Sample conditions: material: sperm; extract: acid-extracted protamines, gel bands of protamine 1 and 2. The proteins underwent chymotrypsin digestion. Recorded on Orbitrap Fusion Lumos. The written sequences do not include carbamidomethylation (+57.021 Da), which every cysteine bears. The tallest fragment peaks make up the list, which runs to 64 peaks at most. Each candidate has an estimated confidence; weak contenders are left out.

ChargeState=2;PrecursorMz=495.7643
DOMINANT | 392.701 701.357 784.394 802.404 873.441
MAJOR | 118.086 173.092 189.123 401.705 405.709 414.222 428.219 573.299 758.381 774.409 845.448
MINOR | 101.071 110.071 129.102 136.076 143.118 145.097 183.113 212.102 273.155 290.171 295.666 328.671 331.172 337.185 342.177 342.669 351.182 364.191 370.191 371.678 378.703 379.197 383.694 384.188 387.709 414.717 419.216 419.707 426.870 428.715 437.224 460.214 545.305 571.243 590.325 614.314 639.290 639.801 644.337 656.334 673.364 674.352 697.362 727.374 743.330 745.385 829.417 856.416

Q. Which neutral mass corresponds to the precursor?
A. 989.514 Da = 2 × (m/z − 1.00728).

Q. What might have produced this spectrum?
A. SSREIQTAV
Certainty: very likely
Other possibilities: n/a

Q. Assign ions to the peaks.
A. 101.07: imm(Q), 118.09: y1+, 145.10: TA-CO internal, 173.09: TA internal, 189.12: y2+, 290.17: y3+, 331.17: b3+, 342.18: b6-H2O++, 342.67: b6-NH3++, 351.18: b6++, 392.70: b7-H2O++, 401.71: b7++, 428.22: b8-H2O++, 428.72: b8-NH3++, 437.22: b8++, 460.21: b4+, 545.31: a5+, 573.30: b5+, 673.36: a6+, 701.36: b6+, 774.41: a7+, 784.39: b7-H2O+, 802.40: b7+, 845.45: a8+, 856.42: b8-NH3+, 873.44: b8+

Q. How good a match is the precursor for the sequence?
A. theoretical_mz=495.7644; error=-0.1 ppm.